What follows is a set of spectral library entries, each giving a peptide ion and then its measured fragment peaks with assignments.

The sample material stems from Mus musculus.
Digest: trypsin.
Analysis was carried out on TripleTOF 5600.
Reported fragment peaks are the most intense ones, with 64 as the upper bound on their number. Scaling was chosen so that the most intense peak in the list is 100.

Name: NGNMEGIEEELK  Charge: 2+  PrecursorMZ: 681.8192
Masse 104.052 Int. 2 "imm M";
Masse 147.111 Int. 3 "y1";
Masse 172.074 Int. 7 "b2";
Masse 241.085 Int. 4;
Masse 246.093 Int. 2;
Masse 251.079 Int. 2;
Masse 252.058 Int. 3;
Masse 258.118 Int. 2 "a3";
Masse 258.131 Int. 2;
Masse 259.091 Int. 2;
Masse 260.199 Int. 7 "y2";
Masse 261.091 Int. 2;
Masse 268.105 Int. 2 "b3-H2O";
Masse 269.092 Int. 9 "b3-NH3";
Masse 286.117 Int. 16 "b3";
Masse 324.140 Int. 2;
Masse 370.121 Int. 2 "int. EEE-H2O";
Masse 371.245 Int. 4;
Masse 388.141 Int. 3 "int. EEE";
Masse 389.243 Int. 4 "y3";
Masse 400.139 Int. 2 "b4-NH3";
Masse 415.131 Int. 2;
Masse 417.153 Int. 5 "b4";
Masse 417.165 Int. 3;
Masse 417.180 Int. 3;
Masse 484.150 Int. 2;
Masse 501.177 Int. 2;
Masse 518.276 Int. 3 "y4";
Masse 518.292 Int. 6;
Masse 518.311 Int. 2;
Masse 529.177 Int. 5 "b5-NH3";
Masse 529.201 Int. 2;
Masse 546.196 Int. 2 "b5";
Masse 546.215 Int. 3;
Masse 558.242 Int. 2;
Masse 629.321 Int. 3 "y5-H2O";
Masse 647.326 Int. 13 "y5";
Masse 647.351 Int. 10;
Masse 664.319 Int. 2;
Masse 672.831 Int. 7 "parent-H2O++";
Masse 673.333 Int. 9 "parent-H2O++ isotope";
Masse 699.287 Int. 3 "b7-NH3";
Masse 760.407 Int. 3 "y6";
Masse 760.452 Int. 2;
Masse 817.393 Int. 2;
Masse 817.428 Int. 26 "y7";
Masse 817.459 Int. 23;
Masse 817.485 Int. 14;
Masse 928.474 Int. 3 "y8-H2O";
Masse 928.503 Int. 3;
Masse 946.469 Int. 20 "y8";
Masse 946.507 Int. 11;
Masse 946.536 Int. 5;
Masse 1077.518 Int. 14 "y9";
Masse 1077.550 Int. 9;
Masse 1191.564 Int. 3 "y10";
Masse 1191.619 Int. 2;
Masse 1258.577 Int. 3;
Masse 1259.607 Int. 3;
Masse 1345.606 Int. 10;
Masse 1346.576 Int. 2;
Masse 1362.624 Int. 54 "parent";
Masse 1362.670 Int. 100;
Masse 1362.738 Int. 10
Estimated confidence: 0.99